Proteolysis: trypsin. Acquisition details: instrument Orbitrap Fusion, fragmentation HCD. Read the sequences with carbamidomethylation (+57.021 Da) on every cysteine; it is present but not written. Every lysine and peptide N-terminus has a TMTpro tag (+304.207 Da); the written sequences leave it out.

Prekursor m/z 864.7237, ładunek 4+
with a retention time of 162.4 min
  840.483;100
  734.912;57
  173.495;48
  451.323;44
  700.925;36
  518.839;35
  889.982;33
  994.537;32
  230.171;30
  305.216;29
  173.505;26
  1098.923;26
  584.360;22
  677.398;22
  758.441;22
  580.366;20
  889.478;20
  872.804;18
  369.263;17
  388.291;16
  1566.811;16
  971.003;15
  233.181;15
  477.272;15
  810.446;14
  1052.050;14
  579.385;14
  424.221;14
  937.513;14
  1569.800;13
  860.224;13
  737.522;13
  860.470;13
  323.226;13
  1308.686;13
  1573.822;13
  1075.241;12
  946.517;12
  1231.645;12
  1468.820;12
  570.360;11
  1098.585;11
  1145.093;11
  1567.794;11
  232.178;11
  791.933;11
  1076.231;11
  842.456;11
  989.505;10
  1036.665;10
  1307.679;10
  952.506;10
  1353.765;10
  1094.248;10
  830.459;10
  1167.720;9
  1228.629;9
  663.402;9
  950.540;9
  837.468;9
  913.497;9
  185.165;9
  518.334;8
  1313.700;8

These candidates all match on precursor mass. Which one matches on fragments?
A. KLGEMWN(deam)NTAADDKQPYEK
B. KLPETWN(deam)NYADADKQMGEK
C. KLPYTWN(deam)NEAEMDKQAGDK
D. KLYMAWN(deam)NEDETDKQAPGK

Option A. Compare the matched b and y ions: 23 for A, 5 for B, 3 for C and 4 for D.

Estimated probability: 99%
Peaks accounted for: y4 at 840.483, b7++ at 734.912, y1 at 451.323, y6++ at 700.925, b4++ at 518.839, y12++ at 994.537, whole tag at 305.216, b5++ at 584.360, b6++ at 677.398, y7++ at 758.441, y2 at 580.366, b15+++ at 872.804, b1++ at 369.263, b12++ at 971.003, y13++ at 1052.050, y11++ at 937.513, parent-H2O++++ at 860.224, b1 at 737.522, parent-NH3++++ at 860.470, b7 at 1468.820, y14++ at 1145.093, b8++ at 791.933, b9++ at 842.456, b4 at 1036.665, b5 at 1167.720, y5-H2O at 950.540, b11++ at 913.497